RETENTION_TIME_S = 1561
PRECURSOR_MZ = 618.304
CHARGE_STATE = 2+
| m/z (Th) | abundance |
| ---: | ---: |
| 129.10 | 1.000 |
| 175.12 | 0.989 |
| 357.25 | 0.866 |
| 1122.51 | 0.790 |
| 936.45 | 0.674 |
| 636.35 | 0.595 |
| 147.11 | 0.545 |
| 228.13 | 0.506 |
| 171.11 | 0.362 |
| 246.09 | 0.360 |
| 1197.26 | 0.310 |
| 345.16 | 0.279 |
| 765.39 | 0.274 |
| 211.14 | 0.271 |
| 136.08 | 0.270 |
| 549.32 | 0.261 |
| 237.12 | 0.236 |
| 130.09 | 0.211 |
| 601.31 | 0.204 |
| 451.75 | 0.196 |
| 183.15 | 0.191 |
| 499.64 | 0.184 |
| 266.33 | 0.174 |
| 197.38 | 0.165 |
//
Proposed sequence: IGEGNESFNIR [99%]
Mods: none | Monoisotopic mass: 1234.5942 Da | Intensity explained: 40% | Backbone bonds with an ion: 7 of 10 | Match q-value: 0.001 | Measured neutral mass: 1234.593 Da | Residues the ladder does not order: G4-N5, F8-I10
Ions assigned:
b2+ 171.11
y1+ 175.12
y4+ 549.32
y5+ 636.35
y6+ 765.39
y8+ 936.45
y10+ 1122.51

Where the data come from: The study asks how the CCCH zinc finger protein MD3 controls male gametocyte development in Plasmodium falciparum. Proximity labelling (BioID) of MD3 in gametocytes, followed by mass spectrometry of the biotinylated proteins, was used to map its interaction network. Sample conditions: organism: Plasmodium falciparum. Proteolysis: trypsin. Which fragmentation method? HCD.